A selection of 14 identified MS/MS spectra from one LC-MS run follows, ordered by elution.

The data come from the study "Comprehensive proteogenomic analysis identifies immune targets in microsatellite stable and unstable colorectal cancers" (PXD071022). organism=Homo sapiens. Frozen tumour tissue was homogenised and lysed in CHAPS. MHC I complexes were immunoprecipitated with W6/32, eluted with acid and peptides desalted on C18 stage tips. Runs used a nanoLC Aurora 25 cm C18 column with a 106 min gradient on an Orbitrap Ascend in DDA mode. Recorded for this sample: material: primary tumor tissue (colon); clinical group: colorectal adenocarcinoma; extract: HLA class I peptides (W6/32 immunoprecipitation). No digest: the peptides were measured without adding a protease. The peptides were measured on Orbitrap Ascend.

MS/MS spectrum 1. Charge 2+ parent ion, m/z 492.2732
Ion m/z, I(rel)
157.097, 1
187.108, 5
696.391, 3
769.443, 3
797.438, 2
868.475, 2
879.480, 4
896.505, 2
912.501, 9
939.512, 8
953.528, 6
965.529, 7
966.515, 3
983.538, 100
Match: SPQRARTPA 90%
Theoretical neutral mass: 982.5308 Da
Source protein: TRIO and F-actin-binding protein (TRIOBP, Q9H2D6)
Ion assignments:
187.108	y2+
896.505	y8+
696.391	b6+
797.438	b7+
879.480	y8-NH3+
157.097	a2+
769.443	a7+
983.538	precursor+

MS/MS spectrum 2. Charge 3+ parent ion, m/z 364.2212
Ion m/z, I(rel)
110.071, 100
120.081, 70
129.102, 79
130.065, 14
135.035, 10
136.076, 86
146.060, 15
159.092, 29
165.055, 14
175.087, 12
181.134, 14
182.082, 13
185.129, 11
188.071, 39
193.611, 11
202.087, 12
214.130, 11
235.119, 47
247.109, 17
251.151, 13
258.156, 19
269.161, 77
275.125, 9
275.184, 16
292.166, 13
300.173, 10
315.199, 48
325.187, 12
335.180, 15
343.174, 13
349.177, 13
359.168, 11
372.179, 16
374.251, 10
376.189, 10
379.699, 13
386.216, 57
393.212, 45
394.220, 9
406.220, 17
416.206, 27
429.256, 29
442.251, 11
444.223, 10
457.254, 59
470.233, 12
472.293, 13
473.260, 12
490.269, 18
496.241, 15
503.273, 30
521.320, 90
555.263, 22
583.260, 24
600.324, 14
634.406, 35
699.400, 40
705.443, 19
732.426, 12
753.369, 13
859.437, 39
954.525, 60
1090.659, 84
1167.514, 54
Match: RTQAIKRAF 99%
Theoretical neutral mass: 1089.6407 Da
Source protein: Prolow-density lipoprotein receptor-related protein 1 (LRP1, Q07954)
Ion assignments:
521.320	y4+
634.406	y5+
705.443	y6+
258.156	b2+
386.216	b3+
193.611	b3++
457.254	b4+
429.256	a4+
120.081	imm F
Probably co-isolated: KYTPPPHHI/3 at m/z 363.87, with y2+ 269.161, b2+ 292.166, b3+ 393.212, y3+ 406.220, b4+ 490.269, y4+ 503.273, y5+ 600.324

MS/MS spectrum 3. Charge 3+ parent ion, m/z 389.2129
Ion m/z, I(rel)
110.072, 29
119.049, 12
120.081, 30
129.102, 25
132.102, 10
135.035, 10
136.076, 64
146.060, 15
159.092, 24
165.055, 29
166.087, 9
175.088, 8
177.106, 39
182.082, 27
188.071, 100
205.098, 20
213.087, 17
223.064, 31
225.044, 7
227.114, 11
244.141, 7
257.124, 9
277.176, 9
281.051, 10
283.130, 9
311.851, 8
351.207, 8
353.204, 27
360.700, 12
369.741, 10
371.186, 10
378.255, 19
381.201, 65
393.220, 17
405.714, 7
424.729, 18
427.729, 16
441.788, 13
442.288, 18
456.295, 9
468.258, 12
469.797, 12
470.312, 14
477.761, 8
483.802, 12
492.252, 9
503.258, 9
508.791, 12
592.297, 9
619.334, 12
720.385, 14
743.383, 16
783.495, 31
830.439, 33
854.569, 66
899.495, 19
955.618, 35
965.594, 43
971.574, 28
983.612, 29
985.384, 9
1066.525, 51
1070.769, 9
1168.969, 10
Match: RSHPNKQLW 99%
Theoretical neutral mass: 1164.6152 Da
Source protein: Sortilin-related receptor (SORL1, Q92673)
Ion assignments:
205.098	y1+
393.220	y6++
244.141	b2+
381.201	b3+
592.297	b5+
720.385	b6+
360.700	b6++
424.729	b7++
227.114	b2-NH3+
830.439	b7-H2O+
353.204	a3+
468.258	int(PNKQ)
110.072	imm H
159.092	imm W

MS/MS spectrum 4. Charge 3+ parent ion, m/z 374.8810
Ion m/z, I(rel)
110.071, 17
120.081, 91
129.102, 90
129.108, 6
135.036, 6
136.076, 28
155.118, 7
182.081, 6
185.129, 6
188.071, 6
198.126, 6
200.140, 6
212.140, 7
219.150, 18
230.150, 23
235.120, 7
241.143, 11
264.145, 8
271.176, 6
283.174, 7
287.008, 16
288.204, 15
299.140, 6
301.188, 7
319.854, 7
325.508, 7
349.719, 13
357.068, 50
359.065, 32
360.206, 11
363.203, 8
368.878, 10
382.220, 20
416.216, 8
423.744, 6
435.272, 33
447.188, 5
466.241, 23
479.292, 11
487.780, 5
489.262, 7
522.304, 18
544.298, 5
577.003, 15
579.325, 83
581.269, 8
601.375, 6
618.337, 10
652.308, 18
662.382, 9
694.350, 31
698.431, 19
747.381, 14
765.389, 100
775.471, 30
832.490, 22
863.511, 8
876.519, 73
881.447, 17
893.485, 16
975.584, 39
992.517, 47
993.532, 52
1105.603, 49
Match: KTKADGSFRL 99%
Theoretical neutral mass: 1121.6193 Da
Ion assignments:
288.204	y2+
435.272	y3+
522.304	y4+
579.325	y5+
694.350	y6+
765.389	y7+
893.485	y8+
230.150	b2+
271.176	y2-NH3+
747.381	y7-H2O+
489.262	y9-NH3++
212.140	b2-H2O+
264.145	b5-NH3++
368.878	precursor-H2O+++
301.188	int(TKA)
416.216	int(TKAD)
120.081	imm F

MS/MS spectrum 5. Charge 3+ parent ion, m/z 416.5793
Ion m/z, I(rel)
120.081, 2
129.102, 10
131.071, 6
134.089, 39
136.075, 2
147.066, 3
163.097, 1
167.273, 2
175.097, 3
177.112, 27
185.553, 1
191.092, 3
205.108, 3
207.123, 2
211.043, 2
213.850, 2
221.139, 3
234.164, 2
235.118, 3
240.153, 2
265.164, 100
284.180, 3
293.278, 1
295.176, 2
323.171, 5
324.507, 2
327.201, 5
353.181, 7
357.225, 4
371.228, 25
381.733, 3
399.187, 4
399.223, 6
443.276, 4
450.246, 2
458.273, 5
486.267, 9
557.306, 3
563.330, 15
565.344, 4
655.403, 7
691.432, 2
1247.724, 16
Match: RSIEAKLRQF 90%
Theoretical neutral mass: 1246.7146 Da
Source protein: Protein MTSS 1 (MTSS1, O43312)
Ion assignments:
450.246	y3+
563.330	y4+
691.432	y5+
381.733	y6++
357.225	b3+
486.267	b4+
557.306	b5+
458.273	a4+
1247.724	precursor+
120.081	imm F

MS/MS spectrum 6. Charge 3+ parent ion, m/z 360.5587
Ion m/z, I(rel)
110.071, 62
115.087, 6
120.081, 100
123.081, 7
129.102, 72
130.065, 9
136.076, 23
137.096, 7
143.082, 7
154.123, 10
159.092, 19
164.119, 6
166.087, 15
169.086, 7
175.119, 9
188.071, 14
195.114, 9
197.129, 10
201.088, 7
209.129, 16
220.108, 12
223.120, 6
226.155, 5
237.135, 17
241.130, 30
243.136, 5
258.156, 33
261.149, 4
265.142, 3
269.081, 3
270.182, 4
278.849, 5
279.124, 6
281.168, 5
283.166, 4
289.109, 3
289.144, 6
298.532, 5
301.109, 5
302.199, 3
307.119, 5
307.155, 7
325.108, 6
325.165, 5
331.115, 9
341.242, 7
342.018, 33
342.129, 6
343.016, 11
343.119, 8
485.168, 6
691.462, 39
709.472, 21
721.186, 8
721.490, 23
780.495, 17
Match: KPYLGKKVF 90%
Theoretical neutral mass: 1078.6539 Da
Source protein: Protein MMS22-like (MMS22L, Q6ZRQ5)
Ion assignments:
166.087	y1+
197.129	y3++
226.155	b2+
195.114	b3++
209.129	b2-NH3+
120.081	imm F
136.076	imm Y

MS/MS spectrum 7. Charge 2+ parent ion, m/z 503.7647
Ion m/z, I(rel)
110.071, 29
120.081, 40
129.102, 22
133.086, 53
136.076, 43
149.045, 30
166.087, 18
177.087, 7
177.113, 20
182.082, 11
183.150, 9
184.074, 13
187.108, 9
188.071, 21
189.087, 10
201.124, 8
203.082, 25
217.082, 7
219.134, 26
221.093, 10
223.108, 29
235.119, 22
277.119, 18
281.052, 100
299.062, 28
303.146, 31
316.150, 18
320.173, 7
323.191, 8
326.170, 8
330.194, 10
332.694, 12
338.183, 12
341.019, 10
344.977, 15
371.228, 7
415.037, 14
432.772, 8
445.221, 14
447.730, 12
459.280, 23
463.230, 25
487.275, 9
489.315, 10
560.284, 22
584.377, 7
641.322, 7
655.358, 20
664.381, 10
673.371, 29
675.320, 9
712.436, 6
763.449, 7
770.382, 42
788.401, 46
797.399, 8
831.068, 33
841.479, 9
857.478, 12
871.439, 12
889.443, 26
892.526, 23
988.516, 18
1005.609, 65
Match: HPLDPIDTV 99%
Theoretical neutral mass: 1005.5131 Da
Source protein: Glutamine--tRNA ligase (QARS1, P47897)
Ion assignments:
219.134	y2+
235.119	b2+
463.230	b4+
560.284	b5+
673.371	b6+
788.401	b7+
889.443	b8+
445.221	b8++
201.124	y2-H2O+
316.150	y3-H2O+
330.194	b3-H2O+
655.358	b6-H2O+
770.382	b7-H2O+
871.439	b8-H2O+
326.170	int(PLD)
110.071	imm H

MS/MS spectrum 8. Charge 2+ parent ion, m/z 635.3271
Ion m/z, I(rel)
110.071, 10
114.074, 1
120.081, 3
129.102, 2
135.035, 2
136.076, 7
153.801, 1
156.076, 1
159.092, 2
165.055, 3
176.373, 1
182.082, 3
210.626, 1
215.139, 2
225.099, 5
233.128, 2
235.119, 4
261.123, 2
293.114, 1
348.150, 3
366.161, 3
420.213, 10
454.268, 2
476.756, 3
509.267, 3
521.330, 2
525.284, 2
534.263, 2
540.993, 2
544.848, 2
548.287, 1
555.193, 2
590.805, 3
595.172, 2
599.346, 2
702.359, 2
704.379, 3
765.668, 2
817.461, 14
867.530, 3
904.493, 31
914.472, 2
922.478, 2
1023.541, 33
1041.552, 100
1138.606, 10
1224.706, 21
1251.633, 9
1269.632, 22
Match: MPHSIMRVDIA 99%
Theoretical neutral mass: 1268.6369 Da
Source protein: Beta-centractin (ACTR1B, P42025)
Ion assignments:
704.379	y6+
817.461	y7+
904.493	y8+
1041.552	y9+
1138.606	y10+
366.161	b3+
534.263	b9++
590.805	b10++
1023.541	y9-H2O+
348.150	b3-H2O+
225.099	int(HS)
235.119	int(PH)
110.071	imm H

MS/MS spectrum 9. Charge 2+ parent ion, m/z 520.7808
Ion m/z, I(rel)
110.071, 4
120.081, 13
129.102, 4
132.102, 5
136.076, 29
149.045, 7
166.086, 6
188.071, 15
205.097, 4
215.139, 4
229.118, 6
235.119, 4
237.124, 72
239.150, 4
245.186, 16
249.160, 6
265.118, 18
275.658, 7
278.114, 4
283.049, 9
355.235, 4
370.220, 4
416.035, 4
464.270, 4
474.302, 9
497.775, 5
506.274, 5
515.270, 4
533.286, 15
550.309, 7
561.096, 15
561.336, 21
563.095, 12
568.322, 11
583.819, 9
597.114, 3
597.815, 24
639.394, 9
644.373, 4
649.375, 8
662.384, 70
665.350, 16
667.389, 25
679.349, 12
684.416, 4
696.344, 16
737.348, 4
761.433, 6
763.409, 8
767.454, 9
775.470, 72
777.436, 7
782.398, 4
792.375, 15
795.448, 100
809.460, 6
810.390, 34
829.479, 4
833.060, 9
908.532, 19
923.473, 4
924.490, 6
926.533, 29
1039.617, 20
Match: HPALNYNIV 90%
Theoretical neutral mass: 1039.5451 Da
Source protein: Serine palmitoyltransferase 1 (SPTLC1, O15269)
Ion assignments:
235.119	b2+
533.286	b5+
696.344	b6+
810.390	b7+
923.473	b8+
515.270	b5-H2O+
792.375	b7-H2O+
782.398	a7+
110.071	imm H
136.076	imm Y
Probably co-isolated: TYITSVSRL/2 at m/z 520.29, with y1+ 132.102, b2+ 265.118, y4+ 474.302, y5+ 561.336, y6+ 662.384, b6+ 665.350, y7+ 775.470

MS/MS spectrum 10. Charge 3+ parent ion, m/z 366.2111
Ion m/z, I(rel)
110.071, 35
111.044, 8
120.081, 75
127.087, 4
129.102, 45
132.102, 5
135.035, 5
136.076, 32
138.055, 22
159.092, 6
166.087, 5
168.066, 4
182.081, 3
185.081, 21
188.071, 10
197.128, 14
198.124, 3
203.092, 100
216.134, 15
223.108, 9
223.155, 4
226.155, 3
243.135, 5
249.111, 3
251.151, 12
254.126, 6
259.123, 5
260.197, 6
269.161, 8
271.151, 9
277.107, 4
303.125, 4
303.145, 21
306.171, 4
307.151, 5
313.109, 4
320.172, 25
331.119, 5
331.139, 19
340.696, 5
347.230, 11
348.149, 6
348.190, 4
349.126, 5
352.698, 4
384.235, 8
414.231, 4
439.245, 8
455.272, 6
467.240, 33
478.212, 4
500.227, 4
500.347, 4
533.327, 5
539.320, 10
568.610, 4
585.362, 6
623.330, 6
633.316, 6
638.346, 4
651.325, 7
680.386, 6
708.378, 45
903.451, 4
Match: YRFPSVSKL 99%
Theoretical neutral mass: 1095.6077 Da
Source protein: Metallophosphoesterase MPPED2 (MPPED2, Q15777)
Ion assignments:
132.102	y1+
260.197	y2+
347.230	y3+
533.327	y5+
320.172	b2+
467.240	b3+
651.325	b5+
303.145	b2-NH3+
633.316	b5-H2O+
439.245	a3+
623.330	a5+
120.081	imm F
136.076	imm Y

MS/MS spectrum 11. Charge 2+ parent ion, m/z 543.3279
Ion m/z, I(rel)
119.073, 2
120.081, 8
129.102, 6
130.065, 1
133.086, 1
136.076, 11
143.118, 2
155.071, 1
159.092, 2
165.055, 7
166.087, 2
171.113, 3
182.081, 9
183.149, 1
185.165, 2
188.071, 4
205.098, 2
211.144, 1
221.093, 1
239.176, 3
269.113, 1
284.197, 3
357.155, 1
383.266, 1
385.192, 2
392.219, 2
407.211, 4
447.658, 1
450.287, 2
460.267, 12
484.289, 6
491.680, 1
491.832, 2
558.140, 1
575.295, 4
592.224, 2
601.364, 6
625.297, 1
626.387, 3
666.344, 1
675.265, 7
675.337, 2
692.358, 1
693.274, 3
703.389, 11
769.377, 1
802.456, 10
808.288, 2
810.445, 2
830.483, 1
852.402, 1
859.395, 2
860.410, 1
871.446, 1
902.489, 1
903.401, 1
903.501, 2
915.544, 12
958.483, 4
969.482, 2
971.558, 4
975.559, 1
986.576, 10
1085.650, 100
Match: VALVKDVRW 99%
Theoretical neutral mass: 1084.6393 Da
Source protein: Microtubule-associated protein 4 (MAP4, P27816)
Ion assignments:
205.098	y1+
460.267	y3+
575.295	y4+
703.389	y5+
802.456	y6+
915.544	y7+
986.576	y8+
171.113	b2+
284.197	b3+
383.266	b4+
626.387	b6+
143.118	a2+
1085.650	precursor+
159.092	imm W

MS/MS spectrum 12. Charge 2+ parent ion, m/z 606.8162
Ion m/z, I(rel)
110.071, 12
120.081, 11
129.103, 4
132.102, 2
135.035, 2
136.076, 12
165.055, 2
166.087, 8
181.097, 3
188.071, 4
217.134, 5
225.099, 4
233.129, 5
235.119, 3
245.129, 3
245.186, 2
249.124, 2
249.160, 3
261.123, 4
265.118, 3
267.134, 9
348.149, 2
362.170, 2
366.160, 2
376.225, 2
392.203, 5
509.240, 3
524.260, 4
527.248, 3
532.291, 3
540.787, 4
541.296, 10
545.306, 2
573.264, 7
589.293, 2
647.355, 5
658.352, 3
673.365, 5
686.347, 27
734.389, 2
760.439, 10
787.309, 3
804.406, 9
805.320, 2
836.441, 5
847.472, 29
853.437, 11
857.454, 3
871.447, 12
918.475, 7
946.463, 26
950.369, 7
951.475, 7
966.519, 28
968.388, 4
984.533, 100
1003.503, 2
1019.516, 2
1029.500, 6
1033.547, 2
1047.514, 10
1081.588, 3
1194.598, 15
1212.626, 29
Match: MPHSIMRIDI 99%
Theoretical neutral mass: 1211.6155 Da
Source protein: Alpha-centractin (ACTR1A, P61163)
Ion assignments:
132.102	y1+
647.355	y5+
760.439	y6+
847.472	y7+
984.533	y8+
1081.588	y9+
541.296	y9++
366.160	b3+
532.291	y9-H2O++
348.149	b3-H2O+
1212.626	precursor+
110.071	imm H

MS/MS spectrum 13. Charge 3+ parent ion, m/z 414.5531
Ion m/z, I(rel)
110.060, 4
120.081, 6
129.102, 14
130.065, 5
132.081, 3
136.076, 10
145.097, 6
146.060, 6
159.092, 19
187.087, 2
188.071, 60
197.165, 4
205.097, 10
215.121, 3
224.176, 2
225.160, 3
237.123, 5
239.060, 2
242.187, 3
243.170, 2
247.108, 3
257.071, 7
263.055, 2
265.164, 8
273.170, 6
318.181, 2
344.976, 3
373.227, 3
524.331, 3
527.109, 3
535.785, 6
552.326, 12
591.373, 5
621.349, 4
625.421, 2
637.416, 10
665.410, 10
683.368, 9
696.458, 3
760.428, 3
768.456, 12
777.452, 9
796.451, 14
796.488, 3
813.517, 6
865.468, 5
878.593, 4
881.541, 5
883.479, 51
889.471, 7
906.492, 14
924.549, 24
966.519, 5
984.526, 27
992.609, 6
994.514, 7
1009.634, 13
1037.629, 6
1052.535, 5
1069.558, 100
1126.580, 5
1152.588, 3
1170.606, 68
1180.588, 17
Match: ATYERLFRW 99%
Theoretical neutral mass: 1240.6353 Da
Ion assignments:
205.097	y1+
621.349	y4+
777.452	y5+
906.492	y6+
1069.558	y7+
1170.606	y8+
187.087	y1-H2O+
760.428	y5-NH3+
889.471	y6-NH3+
1052.535	y7-NH3+
1152.588	y8-H2O+
145.097	a2+
120.081	imm F
136.076	imm Y
159.092	imm W

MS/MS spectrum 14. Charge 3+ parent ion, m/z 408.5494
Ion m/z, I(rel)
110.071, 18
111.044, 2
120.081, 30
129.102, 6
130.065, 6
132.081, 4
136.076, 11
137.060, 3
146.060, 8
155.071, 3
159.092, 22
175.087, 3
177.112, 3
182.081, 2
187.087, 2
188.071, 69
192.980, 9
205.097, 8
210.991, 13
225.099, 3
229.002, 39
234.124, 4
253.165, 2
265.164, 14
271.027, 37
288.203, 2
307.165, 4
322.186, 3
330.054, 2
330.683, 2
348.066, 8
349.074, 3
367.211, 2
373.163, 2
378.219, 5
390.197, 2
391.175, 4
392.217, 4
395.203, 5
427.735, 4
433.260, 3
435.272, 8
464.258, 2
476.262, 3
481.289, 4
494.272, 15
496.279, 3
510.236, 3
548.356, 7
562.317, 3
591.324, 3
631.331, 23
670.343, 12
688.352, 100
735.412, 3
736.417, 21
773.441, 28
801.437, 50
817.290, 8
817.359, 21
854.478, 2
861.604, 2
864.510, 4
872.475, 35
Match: HSGLVHGLAFW 99%
Theoretical neutral mass: 1222.6247 Da
Source protein: Histone-arginine methyltransferase CARM1 (CARM1, Q86X55)
Ion assignments:
205.097	y1+
225.099	b2+
395.203	b4+
494.272	b5+
631.331	b6+
688.352	b7+
801.437	b8+
872.475	b9+
187.087	y1-H2O+
476.262	b5-H2O+
307.165	b6-H2O++
670.343	b7-H2O+
392.217	b8-H2O++
427.735	b9-H2O++
367.211	a4+
773.441	a8+
110.071	imm H
120.081	imm F
159.092	imm W